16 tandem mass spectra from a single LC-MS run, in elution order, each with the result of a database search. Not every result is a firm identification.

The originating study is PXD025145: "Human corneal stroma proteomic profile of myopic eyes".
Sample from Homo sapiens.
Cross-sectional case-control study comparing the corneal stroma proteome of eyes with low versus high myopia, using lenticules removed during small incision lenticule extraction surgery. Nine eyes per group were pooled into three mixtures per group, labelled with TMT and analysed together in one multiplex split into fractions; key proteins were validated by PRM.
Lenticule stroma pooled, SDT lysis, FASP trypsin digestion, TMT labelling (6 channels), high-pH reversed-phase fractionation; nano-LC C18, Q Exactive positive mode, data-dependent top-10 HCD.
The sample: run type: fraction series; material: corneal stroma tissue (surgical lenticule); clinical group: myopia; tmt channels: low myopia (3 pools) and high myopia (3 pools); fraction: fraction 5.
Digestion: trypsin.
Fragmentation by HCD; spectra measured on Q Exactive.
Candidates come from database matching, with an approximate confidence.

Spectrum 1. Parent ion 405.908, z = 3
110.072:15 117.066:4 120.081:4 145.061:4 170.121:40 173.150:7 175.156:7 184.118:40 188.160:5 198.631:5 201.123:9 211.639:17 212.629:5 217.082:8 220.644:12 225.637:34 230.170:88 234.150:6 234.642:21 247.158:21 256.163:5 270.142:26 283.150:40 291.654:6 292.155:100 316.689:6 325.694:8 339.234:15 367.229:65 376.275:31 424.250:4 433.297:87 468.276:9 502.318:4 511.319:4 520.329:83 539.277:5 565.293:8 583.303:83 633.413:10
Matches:
#1 (tmt)-HTDLSGK(tmt) (confident)
Peak labels:
immonium H 110.07
int(SG-28) 117.07
int(SG) 145.06
b(1)^2 184.12
int(LS) 201.12
int(TD) 217.08
b(2)-18^2 225.64
intact tag 230.17
b(2)^2 234.64
b(3)-18^2 283.15
b(3)^2 292.16
a(1) 339.23
b(1) 367.23
y(1) 376.28
y(2) 433.30
b(2) 468.28
y(3)-18 502.32
y(3) 520.33
b(3)-18 565.29
b(3) 583.30
y(4) 633.41

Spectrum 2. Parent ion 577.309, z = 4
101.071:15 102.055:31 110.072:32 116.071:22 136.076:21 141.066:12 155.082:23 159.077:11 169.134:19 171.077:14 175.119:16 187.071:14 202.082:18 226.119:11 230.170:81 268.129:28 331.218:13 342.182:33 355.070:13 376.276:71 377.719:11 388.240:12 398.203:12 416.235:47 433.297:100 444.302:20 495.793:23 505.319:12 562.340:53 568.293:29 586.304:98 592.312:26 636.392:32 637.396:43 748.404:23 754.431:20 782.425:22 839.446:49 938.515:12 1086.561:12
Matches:
#1 (tmt)-GEP(ox)GPVGVQGPP(ox)GPAGEEGK(tmt) (leaning)
#2 (tmt)-GEP(ox)GPVGVQGPPGP(ox)AGEEGK(tmt) (doubtful)
Positional isomers that this scan does not fully resolve.
Peak labels for the first candidate:
immonium Q 101.07
immonium E 102.06
int(GP) 155.08
int(GE-28) 159.08
int(P(ox)G) 171.08
int(GE) 187.07
int(GPA) 226.12
intact tag 230.17
int(P(ox)GP) 268.13
y(1) 376.28
a(2) 388.24
b(2) 416.24
y(2) 433.30
y(3) 562.34
b(4)-18 568.29
b(4) 586.30
y(10)^2 592.31
y(5) 748.40
a(6) 754.43
b(6) 782.43
b(7) 839.45
b(8) 938.52
y(9) 1086.56

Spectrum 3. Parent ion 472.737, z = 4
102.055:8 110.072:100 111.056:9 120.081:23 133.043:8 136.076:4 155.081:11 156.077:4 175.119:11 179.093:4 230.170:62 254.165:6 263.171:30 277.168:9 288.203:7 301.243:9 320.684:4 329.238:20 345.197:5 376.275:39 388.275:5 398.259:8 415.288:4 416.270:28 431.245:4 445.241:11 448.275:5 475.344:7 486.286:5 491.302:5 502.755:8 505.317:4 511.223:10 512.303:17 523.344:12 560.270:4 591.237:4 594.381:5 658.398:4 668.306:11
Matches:
#1 (tmt)-VSHSEDDC(cam)LAFK(tmt) plus a sodium ion in place of a proton (+21.982 Da), site not determined (fairly confident)
Peak labels:
immonium E 102.06
immonium H 110.07
immonium F 120.08
immonium C(cam) 133.04
intact tag 230.17
b(3)^2 277.17
a(1) 301.24
b(4)^2 320.68
b(1) 329.24
y(1) 376.28
a(2) 388.28
b(2)-18 398.26
b(2) 416.27
y(6)^2 502.76
b(7)^2 511.22
y(2) 523.34
y(7)^2 560.27
b(8)^2 591.24
y(3) 594.38
y(9)^2 668.31

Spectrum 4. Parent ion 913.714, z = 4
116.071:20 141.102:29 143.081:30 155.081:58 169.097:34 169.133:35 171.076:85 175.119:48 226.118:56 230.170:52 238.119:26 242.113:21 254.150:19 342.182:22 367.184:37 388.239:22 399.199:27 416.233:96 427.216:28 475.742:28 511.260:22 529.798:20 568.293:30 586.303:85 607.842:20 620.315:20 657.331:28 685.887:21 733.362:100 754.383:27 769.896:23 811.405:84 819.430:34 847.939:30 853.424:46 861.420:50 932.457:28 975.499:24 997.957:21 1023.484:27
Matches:
#1 (tmt)-GEP(ox)GPP(ox)GPAGFAGP(ox)P(ox)GADGQP(ox)GAK(tmt)GEP(ox)GDAGAK(tmt) (doubtful)
Peak labels:
int(GPA) 226.12
intact tag 230.17
int(AGP(ox)) 242.11
a(2) 388.24
b(2) 416.23
b(4)-18 568.29
b(4) 586.30
b(7) 853.42
b(8)-18 932.46

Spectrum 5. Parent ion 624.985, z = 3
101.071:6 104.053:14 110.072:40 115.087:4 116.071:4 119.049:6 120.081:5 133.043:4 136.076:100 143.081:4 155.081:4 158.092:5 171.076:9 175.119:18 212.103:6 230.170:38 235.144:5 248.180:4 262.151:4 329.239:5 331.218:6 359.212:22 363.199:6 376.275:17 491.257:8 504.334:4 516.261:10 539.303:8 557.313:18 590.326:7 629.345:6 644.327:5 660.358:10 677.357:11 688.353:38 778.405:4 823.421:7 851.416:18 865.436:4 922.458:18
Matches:
#1 (tmt)-EPTMYVGSTSVQTSR with an M+1 precursor (confident)
Peak labels:
immonium Q 101.07
immonium M 104.05
immonium Y 136.08
y(1)-17 158.09
y(1) 175.12
intact tag 230.17
y(2) 262.15
a(1) 331.22
b(1) 359.21
y(3) 363.20
y(4) 491.26
b(3)-18 539.30
b(3) 557.31
y(5) 590.33
a(4) 660.36
y(6) 677.36
b(4) 688.35
y(7) 778.41
a(5) 823.42
b(5) 851.42
y(8) 865.44
y(9) 922.46

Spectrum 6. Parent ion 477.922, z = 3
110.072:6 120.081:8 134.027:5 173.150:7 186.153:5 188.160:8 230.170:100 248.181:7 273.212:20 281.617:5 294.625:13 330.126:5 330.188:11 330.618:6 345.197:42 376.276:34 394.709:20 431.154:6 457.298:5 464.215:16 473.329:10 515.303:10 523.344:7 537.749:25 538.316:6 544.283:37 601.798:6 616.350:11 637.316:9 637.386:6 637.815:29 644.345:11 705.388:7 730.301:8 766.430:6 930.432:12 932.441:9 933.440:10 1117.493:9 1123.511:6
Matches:
#1 (tmt)-DLGEENFK(tmt) + a sodium ion in place of a proton (+21.982 Da) (site open) (fairly confident)
Peak labels:
immonium F 120.08
intact tag 230.17
b(1) 345.20
y(1) 376.28
y(4)^2 394.71
b(3) 515.30
y(2) 523.34
y(7)^2 544.28
a(4) 616.35
y(3) 637.39
b(4) 644.35

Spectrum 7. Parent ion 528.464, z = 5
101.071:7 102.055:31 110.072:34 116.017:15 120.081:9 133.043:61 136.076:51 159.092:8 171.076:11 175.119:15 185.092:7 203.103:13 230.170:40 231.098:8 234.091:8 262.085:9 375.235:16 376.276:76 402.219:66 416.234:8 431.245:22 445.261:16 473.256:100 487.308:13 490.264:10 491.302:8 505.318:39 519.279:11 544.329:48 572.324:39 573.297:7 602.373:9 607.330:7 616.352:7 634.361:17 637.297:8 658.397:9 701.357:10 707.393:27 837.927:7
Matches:
#1 (tmt)-GDAVC(cam)TESGWRPLPSC(cam)EEK(tmt) with an M+2 precursor (fairly confident)
Peak labels:
immonium E 102.06
immonium C(cam) 133.04
immonium W 159.09
int(PS) 185.09
int(TE-28) 203.10
intact tag 230.17
int(TE) 231.10
int(C(cam)T-28) 234.09
int(C(cam)T) 262.09
y(1) 376.28
b(2) 402.22
a(3) 445.26
b(3) 473.26
y(2)-18 487.31
y(2) 505.32
a(4) 544.33
b(4) 572.32
y(3)-18 616.35
y(3) 634.36
y(12)^2 837.93

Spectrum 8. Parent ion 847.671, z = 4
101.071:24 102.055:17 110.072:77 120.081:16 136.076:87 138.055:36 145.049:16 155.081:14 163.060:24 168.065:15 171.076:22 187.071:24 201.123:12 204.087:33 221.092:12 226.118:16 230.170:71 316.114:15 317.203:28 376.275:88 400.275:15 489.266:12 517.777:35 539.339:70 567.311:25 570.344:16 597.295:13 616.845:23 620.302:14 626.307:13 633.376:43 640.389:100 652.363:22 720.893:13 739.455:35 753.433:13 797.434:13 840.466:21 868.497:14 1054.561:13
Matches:
#1 (tmt)-SPPEISHGVVAHM(ox)SDSYQYGEEVTYK(tmt) with an M+3 precursor (confident)
Peak labels:
immonium Q 101.07
immonium E 102.06
immonium H 110.07
immonium Y 136.08
int(GE) 187.07
int(IS) 201.12
int(YG) 221.09
intact tag 230.17
int(GEE) 316.11
b(1) 317.20
y(1) 376.28
b(7)^2 489.27
b(8)^2 517.78
y(2) 539.34
b(9)^2 567.31
b(15)^3 597.30
b(10)^2 616.85
b(16)^3 626.31
y(3) 640.39
b(11)^2 652.36
b(12)^2 720.89
y(4) 739.46
b(5) 753.43
b(6) 840.47
y(5) 868.50
y(7) 1054.56

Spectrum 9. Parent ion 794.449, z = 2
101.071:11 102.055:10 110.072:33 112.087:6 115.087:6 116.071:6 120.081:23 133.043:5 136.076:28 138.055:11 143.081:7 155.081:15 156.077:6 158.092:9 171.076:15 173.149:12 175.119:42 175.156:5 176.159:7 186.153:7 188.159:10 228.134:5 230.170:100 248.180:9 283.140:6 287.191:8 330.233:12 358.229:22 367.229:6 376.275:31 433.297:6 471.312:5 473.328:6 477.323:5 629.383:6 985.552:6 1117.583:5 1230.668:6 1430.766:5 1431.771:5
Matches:
#1 (tmt)-QLGTVQQ(deam)VISER (tentative)
#2 (tmt)-QLGTVQ(deam)QVISER (tentative)
Positional isomers that this scan does not fully resolve.
Peak labels for the first candidate:
immonium Q 101.07
immonium E 102.06
immonium R-17 112.09
y(1)-17 158.09
y(1) 175.12
intact tag 230.17
a(1) 330.23
b(1) 358.23
b(2) 471.31
b(4) 629.38
b(7) 985.55
y(10) 1117.58
y(11) 1230.67

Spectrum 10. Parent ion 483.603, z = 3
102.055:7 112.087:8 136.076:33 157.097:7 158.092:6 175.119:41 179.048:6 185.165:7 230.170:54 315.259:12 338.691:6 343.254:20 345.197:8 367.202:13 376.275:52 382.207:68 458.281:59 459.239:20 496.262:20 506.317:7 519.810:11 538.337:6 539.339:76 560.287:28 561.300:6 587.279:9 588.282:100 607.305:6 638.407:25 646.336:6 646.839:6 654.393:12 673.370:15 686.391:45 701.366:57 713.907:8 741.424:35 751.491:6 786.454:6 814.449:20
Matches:
#1 (tmt)-LDIDSPPITAR plus a sodium ion in place of a proton (+21.982 Da), site not determined (fairly confident)
Peak labels:
immonium R-17 112.09
y(1)-17 158.09
y(1) 175.12
intact tag 230.17
a(1) 315.26
b(1) 343.25
b(2) 458.28
y(9)^2 496.26
y(6) 654.39
y(7) 741.42

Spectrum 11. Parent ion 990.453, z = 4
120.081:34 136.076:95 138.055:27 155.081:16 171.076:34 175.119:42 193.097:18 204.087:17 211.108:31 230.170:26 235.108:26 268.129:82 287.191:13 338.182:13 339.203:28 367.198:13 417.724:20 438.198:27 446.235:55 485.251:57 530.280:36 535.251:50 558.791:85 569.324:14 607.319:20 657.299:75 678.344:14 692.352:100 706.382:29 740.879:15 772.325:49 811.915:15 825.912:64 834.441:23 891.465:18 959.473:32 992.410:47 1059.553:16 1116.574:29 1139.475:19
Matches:
#1 (tmt)-GPQGHQGPAGPP(ox)GPP(ox)GPP(ox)GPP(ox)GVSGGGYDFGYDGDFYR (leaning)
Peak labels:
immonium F 120.08
immonium Y 136.08
int(GP) 155.08
int(P(ox)G) 171.08
y(1) 175.12
int(PP(ox)) 211.11
intact tag 230.17
int(GPP(ox)) 268.13
b(1) 287.19
y(2) 338.18
int(PP(ox)GV) 367.20
b(6)^2 417.72
int(P(ox)GPP(ox)G) 438.20
b(7)^2 446.24
y(3) 485.25
b(9)^2 530.28
int(PP(ox)GPP(ox)G) 535.25
b(10)^2 558.79
b(4) 569.32
b(11)^2 607.32
y(5) 657.30
b(13)^2 692.35
b(5) 706.38
b(14)^2 740.88
y(6) 772.33
b(16)^2 825.91
b(6) 834.44
b(7) 891.47
b(19)^2 959.47
y(8) 992.41
b(9) 1059.55
b(10) 1116.57
y(9) 1139.48

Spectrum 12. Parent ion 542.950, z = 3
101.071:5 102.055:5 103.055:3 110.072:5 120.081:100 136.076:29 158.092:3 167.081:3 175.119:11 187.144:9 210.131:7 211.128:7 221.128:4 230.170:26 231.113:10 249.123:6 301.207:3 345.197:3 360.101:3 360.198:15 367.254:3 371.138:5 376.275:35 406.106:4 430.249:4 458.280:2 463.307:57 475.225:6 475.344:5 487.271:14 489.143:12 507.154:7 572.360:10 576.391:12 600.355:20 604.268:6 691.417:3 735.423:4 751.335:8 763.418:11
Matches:
#1 (tmt)-AEGLYLFEN(deam)GQR (confident)
Peak labels:
immonium Q 101.07
immonium E 102.06
immonium F 120.08
immonium Y 136.08
y(1)-17 158.09
y(1) 175.12
intact tag 230.17
b(1) 301.21
y(3) 360.20
b(2) 430.25
y(4) 475.23
b(3) 487.27
a(4) 572.36
b(4) 600.36
y(5) 604.27
a(5) 735.42
y(6) 751.34
b(5) 763.42

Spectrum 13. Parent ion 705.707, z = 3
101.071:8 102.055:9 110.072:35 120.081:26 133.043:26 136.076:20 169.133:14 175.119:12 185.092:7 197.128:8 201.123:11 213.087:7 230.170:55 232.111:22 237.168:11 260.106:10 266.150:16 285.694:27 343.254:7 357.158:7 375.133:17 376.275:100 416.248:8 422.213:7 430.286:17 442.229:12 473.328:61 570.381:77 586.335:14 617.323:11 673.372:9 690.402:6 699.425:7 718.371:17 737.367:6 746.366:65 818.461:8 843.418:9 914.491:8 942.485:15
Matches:
#1 (tmt)-WSGGEPVC(cam)VDIDPPK(tmt) with an M+1 precursor (confident)
Peak labels:
immonium E 102.06
immonium C(cam) 133.04
int(PV-28) 169.13
int(DP-28) 185.09
int(PV) 197.13
int(DP) 213.09
intact tag 230.17
int(VC(cam)-28) 232.11
y(2)^2 237.17
int(VC(cam)) 260.11
y(3)^2 285.69
int(PVC(cam)) 357.16
int(C(cam)VD) 375.13
y(1) 376.28
b(1) 416.25
y(2) 473.33
y(3) 570.38
b(4) 617.32
a(5) 718.37
b(5) 746.37
b(6) 843.42
a(7) 914.49
b(7) 942.49

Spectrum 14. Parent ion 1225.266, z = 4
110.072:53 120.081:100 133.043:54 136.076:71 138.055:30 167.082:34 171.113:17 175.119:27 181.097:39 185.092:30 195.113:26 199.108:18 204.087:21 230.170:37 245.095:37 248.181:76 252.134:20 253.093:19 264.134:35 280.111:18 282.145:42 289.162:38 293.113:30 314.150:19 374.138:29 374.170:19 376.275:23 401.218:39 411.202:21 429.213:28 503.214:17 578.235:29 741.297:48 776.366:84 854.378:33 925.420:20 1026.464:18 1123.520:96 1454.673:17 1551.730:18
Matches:
#1 (tmt)-QVYEVHDSDDWTIHDFEC(cam)PM(ox)EC(cam)FC(cam)PPSFPTALYC(cam)ENR with an M+1 precursor (doubtful)
#2 (tmt)-Q(deam)VYEVHDSDDWTIHDFEC(cam)PM(ox)EC(cam)FC(cam)PPSFPTALYC(cam)ENR (doubtful)
#3 (tmt)-QVYEVHDSDDWTIHDFEC(cam)P(ox)MEC(cam)FC(cam)PPSFPTALYC(cam)ENR with an M+1 precursor (doubtful)
#4 (tmt)-QVYEVHDSDDW(ox)TIHDFEC(cam)PMEC(cam)FC(cam)PPSFPTALYC(cam)ENR with an M+1 precursor (doubtful)
Peak labels for the first candidate:
immonium H 110.07
immonium F 120.08
immonium C(cam) 133.04
immonium Y 136.08
int(PS-18) 167.08
int(PT-28) 171.11
y(1) 175.12
int(PT-18) 181.10
int(PS) 185.09
int(PP) 195.11
int(PT) 199.11
intact tag 230.17
int(PM(ox)) 245.10
int(HD) 253.09
int(PPS-18) 264.13
int(PPS) 282.15
y(2) 289.16
int(YE) 293.11
int(PM(ox)E) 374.14
int(WTI) 401.22
int(PPSF) 429.21
y(4) 578.24
y(5) 741.30
y(13)^2 776.37
y(6) 854.38
y(7) 925.42
y(8) 1026.46
y(9) 1123.52
y(12) 1454.67
y(13) 1551.73

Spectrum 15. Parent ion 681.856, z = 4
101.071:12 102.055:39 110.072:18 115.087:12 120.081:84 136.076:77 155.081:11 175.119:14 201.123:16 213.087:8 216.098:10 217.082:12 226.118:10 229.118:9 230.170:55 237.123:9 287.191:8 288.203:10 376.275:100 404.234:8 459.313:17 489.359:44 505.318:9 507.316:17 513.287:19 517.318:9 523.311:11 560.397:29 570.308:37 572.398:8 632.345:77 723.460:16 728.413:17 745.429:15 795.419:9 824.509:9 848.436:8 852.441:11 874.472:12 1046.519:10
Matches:
#1 (tmt)-SSIDIEN(deam)GFISESQYTYALK(tmt) (fairly confident)
Peak labels:
immonium Q 101.07
immonium E 102.06
immonium F 120.08
immonium Y 136.08
int(SI) 201.12
int(SQ) 216.10
int(SE) 217.08
int(ID) 229.12
intact tag 230.17
y(1) 376.28
b(2) 404.23
y(2) 489.36
b(3) 517.32
y(3) 560.40
b(4) 632.35
y(4) 723.46
b(5) 745.43
y(5) 824.51
b(6) 874.47
b(8) 1046.52

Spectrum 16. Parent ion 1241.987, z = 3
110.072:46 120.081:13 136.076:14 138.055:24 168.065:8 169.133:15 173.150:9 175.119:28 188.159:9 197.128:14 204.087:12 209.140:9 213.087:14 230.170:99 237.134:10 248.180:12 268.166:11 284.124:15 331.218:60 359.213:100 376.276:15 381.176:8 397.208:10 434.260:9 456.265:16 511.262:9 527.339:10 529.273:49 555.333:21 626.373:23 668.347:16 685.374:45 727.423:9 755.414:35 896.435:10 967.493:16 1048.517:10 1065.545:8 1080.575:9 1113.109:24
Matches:
#1 (tmt)-EPVAEPDIMATNGVVHVITNVLQPPAN(deam)RPQER with an M+2 precursor (fairly confident)
Peak labels:
immonium H 110.07
int(PV-28) 169.13
y(1) 175.12
int(PV) 197.13
int(VH-28) 209.14
int(PD) 213.09
intact tag 230.17
int(VH) 237.13
int(PVA) 268.17
int(PAN(deam)) 284.12
a(1) 331.22
b(1) 359.21
int(PPAN(deam)) 381.18
int(PVAE) 397.21
b(2) 456.27
y(4)-18 511.26
a(3) 527.34
y(4) 529.27
b(3) 555.33
b(4) 626.37
y(5)-17 668.35
y(5) 685.37
a(5) 727.42
b(5) 755.41
b(7) 967.49
y(9)-17 1048.52
y(9) 1065.55
b(8) 1080.58
y(20)^2 1113.11